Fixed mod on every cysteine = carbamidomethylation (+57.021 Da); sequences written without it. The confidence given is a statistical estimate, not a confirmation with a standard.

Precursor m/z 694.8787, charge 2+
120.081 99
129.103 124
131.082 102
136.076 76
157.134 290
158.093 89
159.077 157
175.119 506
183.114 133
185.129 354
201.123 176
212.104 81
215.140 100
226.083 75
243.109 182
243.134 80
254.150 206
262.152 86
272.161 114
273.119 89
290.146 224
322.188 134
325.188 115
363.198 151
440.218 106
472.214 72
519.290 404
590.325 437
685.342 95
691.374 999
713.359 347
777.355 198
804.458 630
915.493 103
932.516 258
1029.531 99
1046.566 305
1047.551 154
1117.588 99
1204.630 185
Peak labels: 175.119: y1, 262.152: y2, 363.198: y3, 519.290: y5, 590.325: y6, 691.374: y7, 804.458: y8, 932.516: y9, 1046.566: y10, 1117.588: y11, 1204.630: y12, 185.129: b2, 272.161: b3, 158.093: y1-NH3, 915.493: y9-NH3, 1029.531: y10-NH3, 254.150: b3-H2O, 325.188: b4-H2O, 440.218: b5-NH3, 157.134: a2, 131.082: int(AS-CO), 159.077: int(AS), 183.114: int(VT-H2O), 201.123: int(VT), 215.140: int(LT), 243.109: int(NQ), 273.119: int(SAN)
Candidate: IASANQLTAGVTSR
Certainty: 0.99
PTMs: none
Theoretical neutral mass: 1387.7419 Da
Error: +0.7 ppm
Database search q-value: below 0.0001
Protein's organism: Proteus mirabilis
Residues whose order the peaks leave open: I1-A2, G10-V11

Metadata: The study's record names Candida albicans and Proteus mirabilis HI4320. The proteins were cleaved with trypsin. MS/MS acquired on Q Exactive HF.